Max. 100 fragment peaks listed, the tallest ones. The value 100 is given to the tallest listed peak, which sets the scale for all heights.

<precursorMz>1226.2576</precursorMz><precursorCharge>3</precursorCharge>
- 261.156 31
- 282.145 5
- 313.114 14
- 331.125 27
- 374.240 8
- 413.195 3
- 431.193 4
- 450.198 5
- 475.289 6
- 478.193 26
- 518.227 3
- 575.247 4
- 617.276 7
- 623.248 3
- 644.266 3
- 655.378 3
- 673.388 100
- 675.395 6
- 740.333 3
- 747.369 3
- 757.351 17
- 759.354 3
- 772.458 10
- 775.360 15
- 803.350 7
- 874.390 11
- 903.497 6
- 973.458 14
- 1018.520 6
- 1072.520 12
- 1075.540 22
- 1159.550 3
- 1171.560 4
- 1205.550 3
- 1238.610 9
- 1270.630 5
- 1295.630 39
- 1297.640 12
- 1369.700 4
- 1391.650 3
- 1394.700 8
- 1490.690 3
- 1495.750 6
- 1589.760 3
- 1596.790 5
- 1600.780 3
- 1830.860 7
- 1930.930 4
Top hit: DSQFPSIPDAFWWAVVSM[Oxidation]TTVGYGDMVPTTIGGK, 90%
Modified residues: oxidation on M18
Theoretical neutral mass: 3675.7266 Da
Mass error: +6.6 ppm
Explained intensity: 79%
Backbone bonds with an ion: 19 of 33
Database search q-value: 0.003
Protein's organism: Mus musculus
Observed mass: 3675.751 Da
Identified fragments: y3 261.156 | y4 374.240 | y5 475.289 | y7 673.388 | y8 772.458 | y9 903.497 | y10 1018.520 | y11 1075.540 | y12 1238.610 | y13 1295.630 | y14 1394.700 | y15 1495.750 | y16 1596.790 | y18 1830.860 | b3 331.125 | b4 478.193 | b5 575.247 | b7 775.360 | b11 1205.550 | y7-H2O 655.378 | b3-H2O 313.114 | b6-H2O 644.266 | b7-H2O 757.351 | a4 450.198 | a7 747.369 | int(PDAF) 431.193 | int(PDAFW) 617.276 | int(PDAFWW) 803.350

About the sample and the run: Sampled organism(s): Mus musculus. Experimental condition: material: brain. Peptides were generated by digestion with trypsin. The instrument in this experiment was Q Exactive.